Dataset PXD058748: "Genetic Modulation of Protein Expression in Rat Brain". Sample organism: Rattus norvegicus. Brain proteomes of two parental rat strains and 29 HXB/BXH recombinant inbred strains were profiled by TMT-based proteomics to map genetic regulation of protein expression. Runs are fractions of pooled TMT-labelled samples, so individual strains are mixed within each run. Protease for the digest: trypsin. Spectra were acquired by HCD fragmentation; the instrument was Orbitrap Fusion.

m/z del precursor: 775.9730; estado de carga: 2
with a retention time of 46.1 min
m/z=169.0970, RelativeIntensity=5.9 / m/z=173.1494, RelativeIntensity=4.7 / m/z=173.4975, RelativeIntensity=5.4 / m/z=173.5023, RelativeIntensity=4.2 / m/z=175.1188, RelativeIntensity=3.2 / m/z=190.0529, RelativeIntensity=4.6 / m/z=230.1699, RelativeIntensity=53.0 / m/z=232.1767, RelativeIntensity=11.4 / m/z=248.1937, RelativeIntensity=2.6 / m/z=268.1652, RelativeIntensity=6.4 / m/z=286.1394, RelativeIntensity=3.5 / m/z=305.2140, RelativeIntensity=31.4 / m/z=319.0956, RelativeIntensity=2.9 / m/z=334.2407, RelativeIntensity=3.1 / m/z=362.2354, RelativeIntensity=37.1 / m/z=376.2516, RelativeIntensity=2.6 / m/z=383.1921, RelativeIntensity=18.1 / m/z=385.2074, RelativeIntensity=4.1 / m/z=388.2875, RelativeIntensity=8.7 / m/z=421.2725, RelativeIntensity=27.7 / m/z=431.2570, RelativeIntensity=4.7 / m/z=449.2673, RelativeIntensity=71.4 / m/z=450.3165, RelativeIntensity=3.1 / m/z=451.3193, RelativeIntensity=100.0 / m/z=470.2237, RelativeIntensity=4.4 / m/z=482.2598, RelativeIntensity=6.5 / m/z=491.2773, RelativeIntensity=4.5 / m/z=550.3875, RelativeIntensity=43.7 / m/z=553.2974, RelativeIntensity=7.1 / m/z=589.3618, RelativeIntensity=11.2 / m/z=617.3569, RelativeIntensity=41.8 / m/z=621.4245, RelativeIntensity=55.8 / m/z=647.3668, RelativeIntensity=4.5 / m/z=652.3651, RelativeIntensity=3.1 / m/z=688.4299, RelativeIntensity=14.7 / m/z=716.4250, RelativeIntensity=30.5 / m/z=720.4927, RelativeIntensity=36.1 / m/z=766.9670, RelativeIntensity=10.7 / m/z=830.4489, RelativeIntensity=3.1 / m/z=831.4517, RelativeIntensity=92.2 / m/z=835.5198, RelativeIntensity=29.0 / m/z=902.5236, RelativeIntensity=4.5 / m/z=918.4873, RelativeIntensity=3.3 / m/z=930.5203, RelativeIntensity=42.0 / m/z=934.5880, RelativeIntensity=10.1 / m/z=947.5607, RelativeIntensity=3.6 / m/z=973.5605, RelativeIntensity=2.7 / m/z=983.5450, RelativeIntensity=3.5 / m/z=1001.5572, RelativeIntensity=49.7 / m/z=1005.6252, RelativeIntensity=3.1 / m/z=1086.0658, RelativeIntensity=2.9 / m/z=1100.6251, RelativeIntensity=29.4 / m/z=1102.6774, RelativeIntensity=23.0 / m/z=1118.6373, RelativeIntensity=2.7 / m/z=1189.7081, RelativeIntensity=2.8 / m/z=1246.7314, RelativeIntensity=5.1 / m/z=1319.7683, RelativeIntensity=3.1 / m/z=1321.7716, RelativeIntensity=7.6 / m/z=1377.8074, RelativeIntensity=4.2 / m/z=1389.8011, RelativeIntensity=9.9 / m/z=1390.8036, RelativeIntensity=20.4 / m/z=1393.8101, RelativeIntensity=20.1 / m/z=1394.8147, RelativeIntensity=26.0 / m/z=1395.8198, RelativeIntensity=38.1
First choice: [TMTpro]-GSPAVDVAVK[TMTpro]
Certainty: 0.99
Chemical formula: C57[13C]14H121N13[15N]4O20; Calculated monoisotopic mass: 1549.9325 Da; Precursor error: -0.7 ppm; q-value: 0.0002; Protein: Transthyretin (Ttr, P02767); Protein's organism: Rattus norvegicus; Neutral mass: 1549.931 Da; Order taken from the database: none
Peak assignments:
y1: 451.3193
b6: 831.4517
b2: 449.2673
y3: 621.4245
b8: 1001.5572
y2: 550.3875
b7: 930.5203
b4: 617.3569
b1: 362.2354
y4: 720.4927
intact tag: 305.2140
b5: 716.4250
b9: 1100.6251
y5: 835.5198
a2: 421.2725
y8: 1102.6774
internal PAVD: 383.1921
a5: 688.4299
a4: 589.3618
precursor-H2O++: 766.9670
y6: 934.5880
internal PAVDVA: 553.2974
internal PAVDV: 482.2598
internal PAV: 268.1652
internal PA: 169.0970
b2-H2O: 431.2570
a7: 902.5236
internal AVDV: 385.2074
b8-H2O: 983.5450
internal AVD: 286.1394
a1: 334.2407
y7: 1005.6252
y9: 1189.7081
a8: 973.5605